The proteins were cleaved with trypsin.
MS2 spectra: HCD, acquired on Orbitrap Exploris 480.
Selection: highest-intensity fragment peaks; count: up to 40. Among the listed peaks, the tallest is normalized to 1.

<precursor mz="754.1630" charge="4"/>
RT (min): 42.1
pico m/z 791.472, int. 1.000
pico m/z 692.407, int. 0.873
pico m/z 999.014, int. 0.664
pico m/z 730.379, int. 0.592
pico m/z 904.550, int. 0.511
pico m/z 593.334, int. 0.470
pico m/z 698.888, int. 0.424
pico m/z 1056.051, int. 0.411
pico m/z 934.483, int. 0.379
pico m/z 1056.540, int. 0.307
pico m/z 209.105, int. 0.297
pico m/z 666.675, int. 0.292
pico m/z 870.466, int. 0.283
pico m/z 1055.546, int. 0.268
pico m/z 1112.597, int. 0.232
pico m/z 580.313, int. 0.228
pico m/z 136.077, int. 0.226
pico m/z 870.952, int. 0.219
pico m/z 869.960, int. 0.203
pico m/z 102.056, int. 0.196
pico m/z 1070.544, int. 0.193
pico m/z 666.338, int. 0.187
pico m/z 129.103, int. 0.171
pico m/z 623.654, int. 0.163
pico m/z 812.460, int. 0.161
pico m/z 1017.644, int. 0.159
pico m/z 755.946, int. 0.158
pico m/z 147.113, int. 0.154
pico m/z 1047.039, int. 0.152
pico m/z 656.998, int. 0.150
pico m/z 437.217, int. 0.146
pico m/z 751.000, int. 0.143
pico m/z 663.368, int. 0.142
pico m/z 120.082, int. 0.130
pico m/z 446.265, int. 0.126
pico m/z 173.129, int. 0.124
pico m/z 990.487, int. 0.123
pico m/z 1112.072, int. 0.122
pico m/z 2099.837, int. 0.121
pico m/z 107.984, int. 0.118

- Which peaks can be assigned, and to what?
  147.11 [y1+ +K]; 446.27 [y4+ +EAV]; 593.33 [y5+ +F]; 692.41 [y6+ +V]; 791.47 [y7+ +V]; 904.55 [y8+ +L]; 1017.64 [y9+ +L]; 209.11 [b2+ +HA]; 437.22 [b4+ +LD]; 663.37 [b12++]; 698.89 [b13++ +A]; 812.46 [b15++ +LN]; 869.96 [b16++ +D]; 580.31 [b16+++]; 934.48 [b17++ +E]; 999.01 [b18++ +E]; 666.34 [b18+++]; 1055.55 [b19++ +L]; 129.10 [y1-H2O+]; 990.49 [b18-NH3++]; 1047.04 [b19-NH3++]; 102.06 [immonium E]; 120.08 [immonium F]; 136.08 [immonium Y]; 666.68 [b18+++ 13C]; 870.47 [b16++ 13C]; 1056.05 [b19++ 13C]

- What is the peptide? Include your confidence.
  HALDAKVKELGYALNDEELLVVFEAVK (almost certain)

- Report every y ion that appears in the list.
  y1, y4, y5, y6, y7, y8 and y9.

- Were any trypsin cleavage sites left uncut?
  2 missed: after K6 and K8.

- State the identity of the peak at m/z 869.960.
  The peak at m/z 869.960 is the ion b16++, which here means the first 16 residues (HALDAKVKELGYALND), charge 2+.

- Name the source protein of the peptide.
  2-isopropylmalate synthase (leuA, A0A4P6HM07, Solidesulfovibrio carbinolicus), residues 337 to 363.